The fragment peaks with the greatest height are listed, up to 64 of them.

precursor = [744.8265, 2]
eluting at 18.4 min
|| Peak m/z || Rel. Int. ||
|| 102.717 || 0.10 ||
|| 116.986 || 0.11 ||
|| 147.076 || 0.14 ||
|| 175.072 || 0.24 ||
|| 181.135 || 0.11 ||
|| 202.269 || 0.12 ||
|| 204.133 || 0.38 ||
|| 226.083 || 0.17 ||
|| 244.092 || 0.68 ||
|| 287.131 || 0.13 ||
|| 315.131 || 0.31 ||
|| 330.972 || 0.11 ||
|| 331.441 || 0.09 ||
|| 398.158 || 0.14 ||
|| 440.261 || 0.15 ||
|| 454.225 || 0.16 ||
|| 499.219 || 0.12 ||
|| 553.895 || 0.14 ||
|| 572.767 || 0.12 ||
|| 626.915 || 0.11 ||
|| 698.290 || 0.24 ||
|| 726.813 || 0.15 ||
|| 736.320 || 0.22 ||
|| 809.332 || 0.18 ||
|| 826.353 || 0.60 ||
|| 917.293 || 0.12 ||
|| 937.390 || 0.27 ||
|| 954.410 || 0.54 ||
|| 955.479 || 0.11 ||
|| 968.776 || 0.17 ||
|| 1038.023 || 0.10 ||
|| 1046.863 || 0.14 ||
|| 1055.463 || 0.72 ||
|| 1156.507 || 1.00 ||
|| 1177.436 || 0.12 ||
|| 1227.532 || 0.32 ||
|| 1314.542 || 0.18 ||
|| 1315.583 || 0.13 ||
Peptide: SSSATTQQEN(+0.98)SYGK (near certain)
Formula: C59H93N17O28
Calculated mass: 1487.6376 Da
Intensity explained: 67%
Species: Homo sapiens
Measured neutral mass: 1487.638 Da
Ion assignments:
204.13 y2 +GK
454.23 y4 +SY
698.29 y6 +EN(+0.98)
826.35 y7 +Q
954.41 y8 +Q
1055.46 y9 +T
1156.51 y10 +T
1227.53 y11 +A
175.07 b2 +SS
809.33 y7-NH3
937.39 y8-NH3
244.09 b3-H2O
315.13 b4-H2O
147.08 a2
736.32 parent-NH3 2+

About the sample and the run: The sample was sourced from Homo sapiens. Peptide fragmentation: HCD.